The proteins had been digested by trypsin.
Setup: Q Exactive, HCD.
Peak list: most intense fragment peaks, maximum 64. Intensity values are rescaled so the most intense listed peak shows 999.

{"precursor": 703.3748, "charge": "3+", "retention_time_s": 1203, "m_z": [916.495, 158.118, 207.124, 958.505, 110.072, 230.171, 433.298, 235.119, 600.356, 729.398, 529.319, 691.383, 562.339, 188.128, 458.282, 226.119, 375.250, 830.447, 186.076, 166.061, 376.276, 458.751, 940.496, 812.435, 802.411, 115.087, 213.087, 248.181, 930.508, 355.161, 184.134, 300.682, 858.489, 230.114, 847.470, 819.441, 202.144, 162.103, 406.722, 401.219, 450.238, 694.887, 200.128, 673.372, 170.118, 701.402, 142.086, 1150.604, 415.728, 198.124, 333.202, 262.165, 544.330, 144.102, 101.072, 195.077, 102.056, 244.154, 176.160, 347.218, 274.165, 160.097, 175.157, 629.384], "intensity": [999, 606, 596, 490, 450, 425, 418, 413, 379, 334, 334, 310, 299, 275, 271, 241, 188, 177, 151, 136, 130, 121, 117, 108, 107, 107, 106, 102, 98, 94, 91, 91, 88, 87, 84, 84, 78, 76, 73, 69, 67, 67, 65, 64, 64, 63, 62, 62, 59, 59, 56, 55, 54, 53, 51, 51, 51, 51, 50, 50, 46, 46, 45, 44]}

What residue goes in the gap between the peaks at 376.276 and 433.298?
The distance between the peaks is 57.022, which fits the residue mass of glycine (G), 57.021.

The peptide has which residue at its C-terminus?
Lysine, K.

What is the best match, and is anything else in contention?
#1 [TMT6plex]-K[Succinyl]AAETQPHPQEEGK[TMT6plex], 0.90

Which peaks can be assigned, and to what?
y1+ (376.276), y2+ (433.298), y3+ (562.339), y4+ (691.383), y5+ (819.441), y6+ (916.495), y6++ (458.751), y8+ (1150.604), b1+ (458.282), b2+ (529.319), b3+ (600.356), b3++ (300.682), b4+ (729.398), b5+ (830.447), b5++ (415.728), b6+ (958.505), y3-H2O+ (544.330), y4-H2O+ (673.372), y5-NH3+ (802.411), y5-H2O++ (401.219), y6-NH3++ (450.238), b5-H2O+ (812.435), b5-H2O++ (406.722), b6-H2O+ (940.496), a4+ (701.402), a6+ (930.508), internal QP-CO (198.124), internal PH-CO (207.124), internal QP (226.119), internal TQ (230.114), internal PH (235.119), internal PQE (355.161), Imm-Q (101.072), Imm-E (102.056), Imm-H (110.072), cleaved tag (230.171)

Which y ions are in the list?
y1, y2, y3, y4, y5, y6 and y8.